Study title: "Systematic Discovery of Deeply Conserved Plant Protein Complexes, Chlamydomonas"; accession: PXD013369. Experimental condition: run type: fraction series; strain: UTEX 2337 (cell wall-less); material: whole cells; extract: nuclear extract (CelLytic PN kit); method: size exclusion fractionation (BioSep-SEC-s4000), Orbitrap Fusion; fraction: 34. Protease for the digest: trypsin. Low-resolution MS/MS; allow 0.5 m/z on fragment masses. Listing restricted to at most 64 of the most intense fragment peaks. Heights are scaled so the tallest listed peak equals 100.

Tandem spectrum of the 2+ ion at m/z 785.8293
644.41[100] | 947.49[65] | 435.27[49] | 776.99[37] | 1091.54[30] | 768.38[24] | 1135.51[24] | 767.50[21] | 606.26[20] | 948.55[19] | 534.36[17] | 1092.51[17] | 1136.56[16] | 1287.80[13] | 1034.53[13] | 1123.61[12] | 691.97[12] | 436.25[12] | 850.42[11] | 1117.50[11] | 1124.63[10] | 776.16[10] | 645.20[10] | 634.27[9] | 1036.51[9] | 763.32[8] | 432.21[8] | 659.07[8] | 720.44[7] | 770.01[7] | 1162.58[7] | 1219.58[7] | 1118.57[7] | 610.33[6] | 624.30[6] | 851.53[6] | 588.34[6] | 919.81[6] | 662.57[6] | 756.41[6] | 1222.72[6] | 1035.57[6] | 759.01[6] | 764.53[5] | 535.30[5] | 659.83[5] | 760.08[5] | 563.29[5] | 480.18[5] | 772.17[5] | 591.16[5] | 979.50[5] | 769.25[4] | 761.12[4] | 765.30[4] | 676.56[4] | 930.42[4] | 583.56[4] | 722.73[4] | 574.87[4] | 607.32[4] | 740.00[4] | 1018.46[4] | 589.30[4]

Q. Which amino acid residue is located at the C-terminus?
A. It is arginine (R).

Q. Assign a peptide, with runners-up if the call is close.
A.
  MGYGAGSPSEAMEQR, 0.99

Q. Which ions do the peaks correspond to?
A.
ion	m/z
y3	432.21
y4	563.29
y5	634.27
y6	763.32
y7	850.42
y8	947.49
y9	1034.53
y10	1091.54
y11	1162.58
y12	1219.58
y12²⁺	610.33
y13²⁺	691.97
y14²⁺	720.44
b5	480.18
b7	624.30
y8-NH3	930.42
b7-H2O	606.26
p-H2O²⁺	776.99
b7-H2O iso1	607.32
y7 iso1	851.53
y8 iso1	948.55
y9 iso1	1035.57
y10 iso1	1092.51

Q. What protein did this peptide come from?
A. RAP domain-containing protein (CHLRE_19g750747v5, A0A2K3CNE6), residues 590 to 604 (other genes whose proteins hold it: 1).

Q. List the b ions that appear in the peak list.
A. b5 and b7.

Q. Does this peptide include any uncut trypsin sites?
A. No.